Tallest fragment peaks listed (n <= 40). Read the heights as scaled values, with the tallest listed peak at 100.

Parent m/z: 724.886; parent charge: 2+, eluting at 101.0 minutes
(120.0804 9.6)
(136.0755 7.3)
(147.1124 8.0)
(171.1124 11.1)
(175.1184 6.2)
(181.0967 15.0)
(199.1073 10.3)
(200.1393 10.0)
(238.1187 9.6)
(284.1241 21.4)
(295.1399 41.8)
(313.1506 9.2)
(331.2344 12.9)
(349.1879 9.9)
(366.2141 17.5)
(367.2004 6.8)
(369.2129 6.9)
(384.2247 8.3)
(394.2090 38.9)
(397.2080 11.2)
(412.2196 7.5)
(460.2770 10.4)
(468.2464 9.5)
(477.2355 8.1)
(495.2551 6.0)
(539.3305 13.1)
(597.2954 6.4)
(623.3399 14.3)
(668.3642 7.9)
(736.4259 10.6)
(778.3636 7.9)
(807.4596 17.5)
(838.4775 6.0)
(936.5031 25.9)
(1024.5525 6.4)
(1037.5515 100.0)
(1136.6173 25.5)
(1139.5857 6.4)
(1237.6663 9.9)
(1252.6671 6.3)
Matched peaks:
147.1124  y1 +K
331.2344  y3 +AL
460.2770  y4 +E
623.3399  y5 +Y
736.4259  y6 +L
807.4596  y7 +A
936.5031  y8 +E
1037.5515  y9 +T
1136.6173  y10 +V
1237.6663  y11 +T
313.1506  b4
412.2196  b5 +V
295.1399  b4-H2O
394.2090  b5-H2O
495.2551  b6-H2O
384.2247  a5
171.1124  int. PT-CO
181.0967  int. PT-H2O
199.1073  int. PT
477.2355  int. EALY
136.0755  immonium Y
Proposed sequence: GGPTVTEALYEALK
Est. probability: 0.99
Formula: C65H105N15O22 | Bonds covered: 10 of 13 | From protein: Conserved protein (Rv3190A, I6XGJ1) | Position in protein: 34-47 | Taxon: Mycobacterium tuberculosis | Observed mass: 1447.757 Da | Order not fixed by the main ion series: G1-P3, A12-L13

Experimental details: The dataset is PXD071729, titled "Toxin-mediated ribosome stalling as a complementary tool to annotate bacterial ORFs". The sample is from Mycobacterium tuberculosis H37Rv. The protease here was trypsin. Acquired on Orbitrap Eclipse.